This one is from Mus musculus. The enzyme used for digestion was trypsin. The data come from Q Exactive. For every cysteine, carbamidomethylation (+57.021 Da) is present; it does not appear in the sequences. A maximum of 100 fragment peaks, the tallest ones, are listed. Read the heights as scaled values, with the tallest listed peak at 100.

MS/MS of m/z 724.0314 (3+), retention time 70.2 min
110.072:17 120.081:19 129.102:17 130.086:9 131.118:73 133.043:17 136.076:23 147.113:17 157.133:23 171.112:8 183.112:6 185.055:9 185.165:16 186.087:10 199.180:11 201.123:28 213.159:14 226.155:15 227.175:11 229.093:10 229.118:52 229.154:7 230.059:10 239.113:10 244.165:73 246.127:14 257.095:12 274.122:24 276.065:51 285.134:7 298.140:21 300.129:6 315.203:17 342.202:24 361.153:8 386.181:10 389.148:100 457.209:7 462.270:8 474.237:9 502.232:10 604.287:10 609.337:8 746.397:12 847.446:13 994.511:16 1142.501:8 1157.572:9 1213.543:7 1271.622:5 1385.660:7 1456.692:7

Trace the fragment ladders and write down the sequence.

The 3+ precursor ion, m/z 724.0314, has neutral mass 2169.072 Da.

y series | from C-terminus | start H2O + H+ (19.018):
y1 147.113: +128.095 = K
y2 244.165: +97.052 = P
y3 315.203: +71.038 = A
y4 462.270: +147.067 = F
y5 609.337: +147.067 = F
y6 746.397: +137.060 = H
y7 847.446: +101.049 = T
y8 994.511: +147.065 = F
y9 1157.572: +163.061 = Y
y10 1271.622: +114.050 = N
y11 1385.660: +114.038 = N
y12 1456.692: +71.032 = A
Last y ion to MH+: 713.39 = a gap, not read here

b series read N-terminus first; origin at a proton (1.007):
b2 274.122: +273.115 = a mass that would fit C(+57.02) + L/I, or S + W
b3 389.148: +115.026 = D
b4 502.232: +113.084 = L/I

Across the two ladders, b 502.232 to the complement of y 1456.692: 212.16 = a mass that would fit L/I + V

Result: <273.115>DL<212.16>ANNYFTHFFAPK, incomplete where a mass is shown. Read L as L or I.

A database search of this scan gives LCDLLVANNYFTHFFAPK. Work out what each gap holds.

LC[Carbamidomethyl] accounts for the 273.115 gap (calc. 273.115).
LV accounts for the 212.16 gap (calc. 212.152).
Calculated mass 2169.072 Da; observed 2169.072 Da.

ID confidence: firm
Annotation: 389.15: b3, 244.17: y2, 229.12: internal DL, 276.07: internal CD, 201.12: internal DL-CO, 274.12: b2, 342.20: internal DLL, 136.08: imm. Y, 120.08: imm. F, 110.07: imm. H, 129.10: y1-H2O, 133.04: imm. C(cam), 147.11: y1, 315.20: y3, 994.51: y8, 185.17: internal LV-CO, 226.16: y2-H2O, 213.16: internal LV, 246.13: a2, 847.45: y7, 746.40: y6, 199.18: internal LL-CO, 227.18: internal LL, 186.09: internal AN, 386.18: internal FTH, 502.23: b4, 229.09: internal NN, 239.11: internal TH, 1157.57: y9, 130.09: y1-NH3, 474.24: a4, 361.15: a3, 171.11: internal VA, 462.27: y4, 609.34: y5, 285.13: internal HF, 1456.69: y12, 1385.66: y11, 300.13: internal ANN, 1271.62: y10